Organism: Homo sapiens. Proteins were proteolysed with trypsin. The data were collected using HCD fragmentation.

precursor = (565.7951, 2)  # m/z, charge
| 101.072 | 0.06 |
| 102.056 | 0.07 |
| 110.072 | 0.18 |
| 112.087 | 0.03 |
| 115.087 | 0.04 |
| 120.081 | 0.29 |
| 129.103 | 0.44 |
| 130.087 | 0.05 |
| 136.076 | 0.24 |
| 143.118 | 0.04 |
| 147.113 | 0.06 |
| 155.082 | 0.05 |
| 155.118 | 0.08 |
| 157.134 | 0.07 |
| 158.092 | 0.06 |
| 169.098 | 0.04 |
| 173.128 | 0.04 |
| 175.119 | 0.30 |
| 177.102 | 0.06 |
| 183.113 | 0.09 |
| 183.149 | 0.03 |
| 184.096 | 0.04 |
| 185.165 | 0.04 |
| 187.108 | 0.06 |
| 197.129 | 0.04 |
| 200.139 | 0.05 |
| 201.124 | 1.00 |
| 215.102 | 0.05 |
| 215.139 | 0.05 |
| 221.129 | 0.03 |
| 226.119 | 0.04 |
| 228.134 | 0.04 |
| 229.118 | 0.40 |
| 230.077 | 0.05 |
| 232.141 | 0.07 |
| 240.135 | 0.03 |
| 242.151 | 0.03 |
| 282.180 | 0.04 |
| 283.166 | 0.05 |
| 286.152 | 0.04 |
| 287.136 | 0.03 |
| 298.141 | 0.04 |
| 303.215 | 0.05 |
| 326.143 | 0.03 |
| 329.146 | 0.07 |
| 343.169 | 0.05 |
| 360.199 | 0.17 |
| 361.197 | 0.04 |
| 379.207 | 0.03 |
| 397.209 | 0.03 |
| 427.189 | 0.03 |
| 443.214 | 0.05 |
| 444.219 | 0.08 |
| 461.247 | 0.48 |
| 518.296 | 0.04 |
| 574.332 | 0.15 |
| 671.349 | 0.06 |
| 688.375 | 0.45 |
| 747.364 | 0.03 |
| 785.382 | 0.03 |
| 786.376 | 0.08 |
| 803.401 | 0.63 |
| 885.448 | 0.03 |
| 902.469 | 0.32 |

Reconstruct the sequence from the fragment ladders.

Converting the precursor at m/z 565.7951 (2+) to neutral mass gives 1129.576 Da.

Series: y; read from: C-terminus; start: water plus a proton (19.018):
y1 175.119: +156.101 = R
y3 360.199: +185.080 = a gap (could be A + N, or G + Q, in either order)
y4 461.247: +101.048 = T
y5 574.332: +113.085 = L/I
y6 688.375: +114.043 = N
y7 803.401: +115.026 = D
y8 902.469: +99.068 = V
Delta mass, final y ion to intact peptide (MH+): 228.11 = a gap (could be D + L/I, or E + V, in either order)

In the b series, reading runs from the N-terminus and begins at a proton (1.007):
b2 229.118: +228.111 = a gap (could be D + L/I, or E + V, or M + P, in either order)
b4 443.214: +214.096 = a gap (could be D + V, in either order)

From these steps alone: {228.111}VDNLT{185.080}R. I and L are not distinguished.

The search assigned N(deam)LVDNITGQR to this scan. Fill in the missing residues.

The gap of 228.111 is N(deam)L, calculated 228.111.
The gap of 185.080 is GQ, calculated 185.080.
Whole peptide: calculated 1129.573 Da, measured 1129.576.

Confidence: 99%
Explained peaks:
101.072: imm(Q)
112.087: imm(R-NH3)
158.092: y1-NH3
175.119: y1
187.108: VD-CO internal
197.129: IT-H2O internal
200.139: NI-CO internal
201.124: a2
215.102: VD internal
215.139: IT internal
228.134: NI internal
229.118: b2
230.077: DN internal
286.152: y2-NH3
287.136: TGQ internal
329.146: VDN internal
343.169: y3-NH3
360.199: y3
443.214: b4
444.219: y4-NH3
461.247: y4
574.332: y5
671.349: y6-NH3
688.375: y6
786.376: y7-NH3
803.401: y7
885.448: y8-NH3
902.469: y8